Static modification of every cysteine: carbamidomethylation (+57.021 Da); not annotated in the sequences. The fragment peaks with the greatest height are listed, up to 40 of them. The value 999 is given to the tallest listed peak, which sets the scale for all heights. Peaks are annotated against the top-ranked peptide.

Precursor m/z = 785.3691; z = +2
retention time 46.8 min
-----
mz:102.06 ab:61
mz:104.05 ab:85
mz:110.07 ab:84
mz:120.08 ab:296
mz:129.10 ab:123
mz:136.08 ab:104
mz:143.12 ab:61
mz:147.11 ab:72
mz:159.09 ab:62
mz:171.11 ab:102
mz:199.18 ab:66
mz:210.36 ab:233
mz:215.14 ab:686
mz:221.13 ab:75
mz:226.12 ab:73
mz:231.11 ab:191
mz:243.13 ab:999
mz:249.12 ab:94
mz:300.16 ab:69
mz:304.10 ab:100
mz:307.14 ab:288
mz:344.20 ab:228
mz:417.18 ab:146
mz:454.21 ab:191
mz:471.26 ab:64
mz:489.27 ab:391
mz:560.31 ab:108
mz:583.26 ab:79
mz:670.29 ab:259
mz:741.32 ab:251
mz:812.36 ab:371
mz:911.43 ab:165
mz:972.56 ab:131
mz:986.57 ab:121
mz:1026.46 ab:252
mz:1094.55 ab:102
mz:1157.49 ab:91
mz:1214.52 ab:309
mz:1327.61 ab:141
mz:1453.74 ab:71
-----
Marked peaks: 147.11 [y1+ +K], 307.14 [y2+ +C], 454.21 [y3+ +F], 583.26 [y4+ +E], 670.29 [y5+ +S], 741.32 [y6+ +A], 812.36 [y7+ +A], 911.43 [y8+ +V], 1026.46 [y9+ +D], 1157.49 [y10+ +M], 1214.52 [y11+ +G], 1327.61 [y12+ +I], 243.13 [b2+ +IE], 129.10 [y1-H2O+], 215.14 [a2+], 143.12 [IG-CO internal], 171.11 [IG internal], 300.16 [EIG internal], 304.10 [GMD internal], 417.18 [IGMD internal], 102.06 [Imm-E], 104.05 [Imm-M], 120.08 [Imm-F]
Potential peptides:
- IEIGMDVAASEFCK | firm, 99%
Mods: only the fixed ones
Elemental formula: C67H108N16O23S2
Calculated monoisotopic mass: 1568.7215 Da
Precursor mass error: +1.4 ppm
Share of listed intensity explained: 70%
Bonds covered: 12 of 13
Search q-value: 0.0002
Stretches of unproven order: I1-E2

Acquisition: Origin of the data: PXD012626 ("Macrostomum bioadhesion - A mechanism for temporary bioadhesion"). The origin of the sample is Macrostomum lignano. Sample details: strain: DV1; material: tail tissue; extract: deglycosylated. The protease used was trypsin. Fragmentation by HCD; spectra measured on Q Exactive.